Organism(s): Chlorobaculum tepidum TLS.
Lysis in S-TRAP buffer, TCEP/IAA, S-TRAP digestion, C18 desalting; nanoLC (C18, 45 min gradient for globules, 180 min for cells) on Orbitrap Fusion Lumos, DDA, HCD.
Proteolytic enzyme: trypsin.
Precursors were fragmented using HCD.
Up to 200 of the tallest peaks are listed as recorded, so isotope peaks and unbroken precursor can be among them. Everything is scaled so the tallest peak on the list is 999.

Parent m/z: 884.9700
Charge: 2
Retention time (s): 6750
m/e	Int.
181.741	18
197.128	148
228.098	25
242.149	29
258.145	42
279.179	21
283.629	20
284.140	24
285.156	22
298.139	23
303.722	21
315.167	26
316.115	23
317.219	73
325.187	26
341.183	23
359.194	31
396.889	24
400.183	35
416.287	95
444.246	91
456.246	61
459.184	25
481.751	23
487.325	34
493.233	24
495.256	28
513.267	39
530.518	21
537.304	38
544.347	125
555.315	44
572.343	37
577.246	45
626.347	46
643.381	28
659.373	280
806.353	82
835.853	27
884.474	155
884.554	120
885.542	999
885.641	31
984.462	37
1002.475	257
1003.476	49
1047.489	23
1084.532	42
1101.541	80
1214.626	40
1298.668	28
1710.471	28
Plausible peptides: {"PVLSSAIVPVTQGDEEK": "good"}
Modifications: none; Calculated monoisotopic mass: 1767.9254 Da; Intensity explained: 24%; Cleavages seen: 6 of 16; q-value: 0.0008; Protein match: Elongation factor G (fusA-2, Q8KG26); Residues: 404-420; Precursor neutral mass: 1767.925 Da
Peak assignments:
577.246 y(5)
806.353 y(7)
1002.475 y(9)
1101.541 y(10)
1214.626 y(11)
197.128 b(2)
555.315 b(6)
258.145 y(2)-H2O
984.462 y(9)-H2O
537.304 b(6)-H2O
359.194 int(LSSA)
1003.476 y(9) isotope